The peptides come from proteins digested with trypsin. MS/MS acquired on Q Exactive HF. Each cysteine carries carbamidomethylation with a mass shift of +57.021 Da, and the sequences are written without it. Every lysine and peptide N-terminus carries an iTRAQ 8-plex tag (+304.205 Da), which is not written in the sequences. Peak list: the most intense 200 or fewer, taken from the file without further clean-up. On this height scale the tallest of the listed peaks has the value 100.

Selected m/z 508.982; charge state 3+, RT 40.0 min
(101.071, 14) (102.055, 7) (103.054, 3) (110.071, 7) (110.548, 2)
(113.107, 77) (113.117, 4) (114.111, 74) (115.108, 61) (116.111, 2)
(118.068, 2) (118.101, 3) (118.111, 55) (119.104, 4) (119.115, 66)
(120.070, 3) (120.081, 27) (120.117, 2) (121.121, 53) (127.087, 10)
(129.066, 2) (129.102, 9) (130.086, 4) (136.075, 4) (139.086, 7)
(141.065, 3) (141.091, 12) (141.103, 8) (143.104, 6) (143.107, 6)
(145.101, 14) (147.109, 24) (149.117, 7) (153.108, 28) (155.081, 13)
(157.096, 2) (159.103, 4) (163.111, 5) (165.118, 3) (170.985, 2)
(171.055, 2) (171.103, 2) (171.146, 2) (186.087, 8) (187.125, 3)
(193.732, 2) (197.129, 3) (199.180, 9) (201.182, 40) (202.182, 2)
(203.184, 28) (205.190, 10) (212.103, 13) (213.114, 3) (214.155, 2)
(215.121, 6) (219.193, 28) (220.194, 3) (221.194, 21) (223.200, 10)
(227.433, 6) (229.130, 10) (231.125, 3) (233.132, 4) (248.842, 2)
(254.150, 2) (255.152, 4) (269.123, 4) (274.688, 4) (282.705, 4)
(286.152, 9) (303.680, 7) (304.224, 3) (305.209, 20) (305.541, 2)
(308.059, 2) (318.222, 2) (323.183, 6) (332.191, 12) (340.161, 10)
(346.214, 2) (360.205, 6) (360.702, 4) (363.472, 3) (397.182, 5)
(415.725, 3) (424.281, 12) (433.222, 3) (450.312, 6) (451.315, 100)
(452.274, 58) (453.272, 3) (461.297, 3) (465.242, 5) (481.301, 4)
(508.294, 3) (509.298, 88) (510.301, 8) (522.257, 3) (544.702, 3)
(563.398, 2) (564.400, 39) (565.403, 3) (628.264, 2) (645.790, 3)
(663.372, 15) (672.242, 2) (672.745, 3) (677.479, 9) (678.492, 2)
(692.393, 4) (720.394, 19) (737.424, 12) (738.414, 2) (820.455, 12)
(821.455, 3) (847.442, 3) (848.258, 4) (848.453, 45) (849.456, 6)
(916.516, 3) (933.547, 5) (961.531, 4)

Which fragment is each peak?
- 101.071: immonium Q
- 113.107: reporter ion
- 113.117: reporter ion
- 114.111: reporter ion
- 115.108: reporter ion
- 116.111: reporter ion
- 118.111: reporter ion
- 119.104: reporter ion
- 119.115: reporter ion
- 120.117: reporter ion
- 121.121: reporter ion
- 212.103: int GPG
- 269.123: int GPGG
- 282.705: y2^2+
- 305.209: intact tag
- 340.161: int PGGQ
- 424.281: a1
- 451.315: y1
- 452.274: b1
- 481.301: a2
- 564.400: y2
- 565.403: y2 13C
- 663.372: b4
- 677.479: y3
- 720.394: b5
- 820.455: a6
- 821.455: a6 13C
- 848.453: b6
- 849.456: b6 13C
- 933.547: a7
- 961.531: b7

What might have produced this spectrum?
  FGPGGQLIK [99%]